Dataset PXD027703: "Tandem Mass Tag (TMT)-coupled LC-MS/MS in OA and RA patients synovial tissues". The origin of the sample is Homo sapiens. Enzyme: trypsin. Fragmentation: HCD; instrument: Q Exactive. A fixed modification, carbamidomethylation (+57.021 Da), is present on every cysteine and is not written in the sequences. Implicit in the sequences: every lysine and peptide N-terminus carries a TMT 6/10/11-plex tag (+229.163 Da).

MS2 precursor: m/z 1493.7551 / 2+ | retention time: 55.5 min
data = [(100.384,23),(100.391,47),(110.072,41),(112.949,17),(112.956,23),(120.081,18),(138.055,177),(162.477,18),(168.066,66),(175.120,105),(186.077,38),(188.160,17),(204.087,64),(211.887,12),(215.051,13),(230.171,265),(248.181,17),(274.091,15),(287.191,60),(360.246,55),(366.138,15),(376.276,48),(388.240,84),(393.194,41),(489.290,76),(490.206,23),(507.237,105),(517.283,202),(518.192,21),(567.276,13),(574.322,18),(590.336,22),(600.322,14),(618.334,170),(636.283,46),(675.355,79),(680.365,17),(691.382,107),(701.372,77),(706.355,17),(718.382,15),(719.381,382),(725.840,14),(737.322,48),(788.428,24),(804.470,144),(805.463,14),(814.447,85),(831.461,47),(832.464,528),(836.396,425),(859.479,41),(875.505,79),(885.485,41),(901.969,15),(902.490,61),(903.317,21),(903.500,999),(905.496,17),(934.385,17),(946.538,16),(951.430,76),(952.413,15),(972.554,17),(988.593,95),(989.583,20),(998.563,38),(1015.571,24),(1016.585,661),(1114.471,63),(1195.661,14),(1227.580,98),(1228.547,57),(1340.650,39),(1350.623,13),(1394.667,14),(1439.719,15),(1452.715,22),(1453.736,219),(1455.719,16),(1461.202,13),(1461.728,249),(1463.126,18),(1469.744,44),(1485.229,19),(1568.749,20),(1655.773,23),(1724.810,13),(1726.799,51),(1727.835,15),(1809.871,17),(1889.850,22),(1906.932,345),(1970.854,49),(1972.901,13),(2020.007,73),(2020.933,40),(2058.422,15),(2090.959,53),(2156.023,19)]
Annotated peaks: 175.120 y1, 230.171 whole tag, 287.191 b1, 360.246 a2, 388.240 b2, 393.194 y3, 489.290 a3, 490.206 y4-NH3, 507.237 y4, 517.283 b3, 518.192 internal PM(+15.99)ASD, 590.336 a4, 600.322 b4-H2O, 618.334 b4, 636.283 y5, 691.382 a5, 701.372 b5-H2O, 719.381 b5, 737.322 y6, 804.470 a6, 814.447 b6-H2O, 832.464 b6, 836.396 y7, 875.505 a7, 885.485 b7-H2O, 903.500 b7, 934.385 y8-NH3, 951.430 y8, 988.593 a8, 998.563 b8-H2O, 1016.585 b8, 1114.471 y9, 1227.580 y10, 1340.650 y11, 1453.736 y12, 1485.229 parent-NH3 2+, 1568.749 y13, 1655.773 y14, 1809.871 y16-CH4SO, 1906.932 y17-CH4SO, 2020.007 y18-CH4SO
Best match: GTETTLALPM(+15.99)ASDLLLYDVTENSMR
Certainty: 99%
Calculated monoisotopic mass: 2985.4878 Da
Precursor mass error: +2.6 ppm
Intensity explained: 76%
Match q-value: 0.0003
Protein match: Collagen alpha-1(XIV) chain (COL14A1, Q05707)
Organism: Homo sapiens
Residues whose order the peaks leave open: P9-A11, S23-M24